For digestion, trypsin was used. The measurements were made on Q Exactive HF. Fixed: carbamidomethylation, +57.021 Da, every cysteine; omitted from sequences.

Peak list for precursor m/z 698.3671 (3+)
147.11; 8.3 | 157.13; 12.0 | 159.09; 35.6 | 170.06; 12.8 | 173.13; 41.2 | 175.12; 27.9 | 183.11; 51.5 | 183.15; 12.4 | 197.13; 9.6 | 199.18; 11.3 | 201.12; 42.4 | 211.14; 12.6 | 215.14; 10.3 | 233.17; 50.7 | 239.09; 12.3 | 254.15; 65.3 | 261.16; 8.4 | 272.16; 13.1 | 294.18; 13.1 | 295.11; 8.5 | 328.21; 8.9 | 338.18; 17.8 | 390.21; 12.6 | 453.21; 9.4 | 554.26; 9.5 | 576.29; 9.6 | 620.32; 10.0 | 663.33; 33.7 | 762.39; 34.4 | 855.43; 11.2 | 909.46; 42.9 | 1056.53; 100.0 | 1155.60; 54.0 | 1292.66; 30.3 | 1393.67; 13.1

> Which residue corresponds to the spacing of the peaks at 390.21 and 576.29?
The distance between the peaks is 186.08, which fits the residue mass of tryptophan (W), 186.08.

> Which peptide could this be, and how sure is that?
- LSALTDVTHVFFVSWTNR (confidence 99%)

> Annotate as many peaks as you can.
175.12 y1, 390.21 y3, 576.29 y4, 663.33 y5, 762.39 y6, 909.46 y7, 1056.53 y8, 1155.60 y9, 1292.66 y10, 201.12 b2, 272.16 b3, 183.11 b2-18, 254.15 b3-18, 173.13 a2, 197.13 internal LT-18, 215.14 internal LT, 338.18 internal VTH, 159.09 imm W